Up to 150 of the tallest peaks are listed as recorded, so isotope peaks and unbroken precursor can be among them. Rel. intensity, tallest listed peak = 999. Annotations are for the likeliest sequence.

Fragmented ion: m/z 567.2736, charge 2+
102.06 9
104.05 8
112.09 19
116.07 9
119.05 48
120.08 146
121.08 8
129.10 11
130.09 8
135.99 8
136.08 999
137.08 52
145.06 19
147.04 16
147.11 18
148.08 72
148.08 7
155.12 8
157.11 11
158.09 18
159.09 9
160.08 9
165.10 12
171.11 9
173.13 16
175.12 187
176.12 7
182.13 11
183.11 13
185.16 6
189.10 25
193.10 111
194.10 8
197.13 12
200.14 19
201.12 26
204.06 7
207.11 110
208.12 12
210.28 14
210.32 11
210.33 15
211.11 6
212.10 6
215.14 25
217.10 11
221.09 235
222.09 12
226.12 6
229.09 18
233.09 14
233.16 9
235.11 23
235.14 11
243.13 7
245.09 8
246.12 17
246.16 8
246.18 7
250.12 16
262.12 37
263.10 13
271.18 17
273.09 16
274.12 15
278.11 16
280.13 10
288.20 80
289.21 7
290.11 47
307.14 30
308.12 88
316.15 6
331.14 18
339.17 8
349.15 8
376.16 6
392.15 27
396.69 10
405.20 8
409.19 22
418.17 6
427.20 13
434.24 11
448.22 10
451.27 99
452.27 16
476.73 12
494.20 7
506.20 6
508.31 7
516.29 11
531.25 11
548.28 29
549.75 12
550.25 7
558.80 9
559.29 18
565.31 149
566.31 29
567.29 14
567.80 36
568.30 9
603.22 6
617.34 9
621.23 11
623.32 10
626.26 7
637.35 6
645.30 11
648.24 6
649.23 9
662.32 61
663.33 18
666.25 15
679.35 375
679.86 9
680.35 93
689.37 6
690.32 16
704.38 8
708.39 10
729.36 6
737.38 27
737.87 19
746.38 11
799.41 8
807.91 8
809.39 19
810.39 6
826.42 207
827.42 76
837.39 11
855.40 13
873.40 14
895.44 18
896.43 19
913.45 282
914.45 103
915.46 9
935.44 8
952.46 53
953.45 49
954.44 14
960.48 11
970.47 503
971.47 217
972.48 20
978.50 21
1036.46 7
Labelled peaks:
mz,ion
175.12,y_1
288.20,y_2
451.27,y_3
565.31,y_4
679.35,y_5
826.42,y_6
913.45,y_7
970.47,y_8
221.09,b_2
308.12,b_3
157.11,y_1-H2O
158.09,y_1-NH3
271.18,y_2-NH3
434.24,y_3-NH3
548.28,y_4-NH3
662.32,y_5-NH3
809.39,y_6-NH3
405.20,y_6-NH3^2
895.44,y_7-H2O
896.43,y_7-NH3
448.22,y_7-H2O^2
952.46,y_8-H2O
476.73,y_8-H2O^2
290.11,b_3-H2O
666.25,b_6-NH3
193.10,a_2
280.13,a_3
145.06,int(GS)
207.11,int(SF-CO)
217.10,int(SF-H2O)
229.09,int(NN)
235.11,int(SF)
250.12,int(NY-CO)
262.12,int(FN)
278.11,int(NY)
331.14,int(SFN-H2O)
349.15,int(SFN)
376.16,int(FNN)
392.15,int(NNY)
112.09,immonium R-NH3
120.08,immonium F
136.08,immonium Y
121.08,immonium F isotope
137.08,immonium Y isotope
176.12,y_1 isotope
194.10,a_2 isotope
208.12,int(SF-CO) isotope
222.09,b_2 isotope
289.21,y_2 isotope
452.27,y_3 isotope
566.31,y_4 isotope
663.33,y_5-NH3 isotope
680.35,y_5 isotope
810.39,y_6-NH3 isotope
827.42,y_6 isotope
914.45,y_7 isotope
915.46,y_7 2nd isotope
971.47,y_8 isotope
972.48,y_8 2nd isotope
Potential peptides:
* YGSFNNYIR - 99%
PTMs: none; Molecular formula: C52H72N14O15; Share of listed intensity explained: 80%; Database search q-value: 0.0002; Protein match: Uncharacterized protein LOC116303202 (LOC116303202, A0A6P8INZ5); Observed mass: 1132.533 Da; Order not fixed by the main ion series: none

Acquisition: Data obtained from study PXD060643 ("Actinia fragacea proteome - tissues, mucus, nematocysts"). Sampled organism(s): Actinia fragacea. Experimental condition: material: nematocysts; extract: SDT buffer protein extract, trypsin digest. Digest: trypsin. Acquired on Q Exactive HF.